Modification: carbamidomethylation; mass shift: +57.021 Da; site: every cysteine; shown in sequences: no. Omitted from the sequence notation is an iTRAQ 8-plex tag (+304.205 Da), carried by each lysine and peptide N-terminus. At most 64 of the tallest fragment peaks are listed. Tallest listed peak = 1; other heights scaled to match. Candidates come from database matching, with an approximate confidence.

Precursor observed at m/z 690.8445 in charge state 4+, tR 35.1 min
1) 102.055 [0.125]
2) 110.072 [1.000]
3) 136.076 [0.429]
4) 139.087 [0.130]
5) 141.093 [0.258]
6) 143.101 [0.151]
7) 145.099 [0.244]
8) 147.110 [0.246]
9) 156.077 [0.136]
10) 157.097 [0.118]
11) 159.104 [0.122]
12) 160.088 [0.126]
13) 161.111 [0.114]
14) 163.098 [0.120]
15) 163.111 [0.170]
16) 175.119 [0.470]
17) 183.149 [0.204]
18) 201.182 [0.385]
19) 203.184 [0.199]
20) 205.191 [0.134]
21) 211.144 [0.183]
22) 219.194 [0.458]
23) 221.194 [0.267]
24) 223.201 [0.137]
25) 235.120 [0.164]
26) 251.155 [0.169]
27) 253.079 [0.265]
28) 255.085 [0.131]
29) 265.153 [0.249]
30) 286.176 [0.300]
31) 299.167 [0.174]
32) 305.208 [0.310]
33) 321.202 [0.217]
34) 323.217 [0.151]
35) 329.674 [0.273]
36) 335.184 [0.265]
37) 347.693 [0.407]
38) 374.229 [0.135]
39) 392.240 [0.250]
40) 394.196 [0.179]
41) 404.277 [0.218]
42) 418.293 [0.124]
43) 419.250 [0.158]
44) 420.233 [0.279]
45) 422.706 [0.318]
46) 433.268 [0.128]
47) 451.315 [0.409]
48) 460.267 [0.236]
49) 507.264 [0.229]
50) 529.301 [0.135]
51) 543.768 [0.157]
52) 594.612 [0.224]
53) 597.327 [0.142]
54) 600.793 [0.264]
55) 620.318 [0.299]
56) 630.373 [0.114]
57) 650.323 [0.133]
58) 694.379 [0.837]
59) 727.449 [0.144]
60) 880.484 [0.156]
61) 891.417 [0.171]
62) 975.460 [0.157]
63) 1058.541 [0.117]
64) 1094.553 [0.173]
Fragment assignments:
y1: 175.12
y3: 460.27
y4: 597.33
y4²⁺: 299.17
y5: 694.38
y5²⁺: 347.69
y7: 880.48
y9: 1094.55
b1: 392.24
b2: 529.30
b2²⁺: 265.15
b3²⁺: 329.67
b4²⁺: 394.20
b5²⁺: 422.71
b7²⁺: 543.77
b8²⁺: 600.79
b9²⁺: 650.32
b13²⁺: 891.42
b13³⁺: 594.61
b15-H2O²⁺: 975.46
int(PH): 235.12
int(VSV): 286.18
Imm-E: 102.06
Imm-H: 110.07
Call: SHEEGLENVHTEDVSVPHWVR - secure
Precursor error: -2.9 ppm; Matched intensity: 45%; Backbone bonds with an ion: 15 of 20; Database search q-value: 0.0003; Residues whose order the peaks leave open: L6-E7, H10-E12, S15-V16, W19-V20

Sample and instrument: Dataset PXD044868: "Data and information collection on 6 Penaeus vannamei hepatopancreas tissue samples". The sample was prepared from Penaeus vannamei. Digestion: trypsin. The peptides were measured on Q Exactive HF.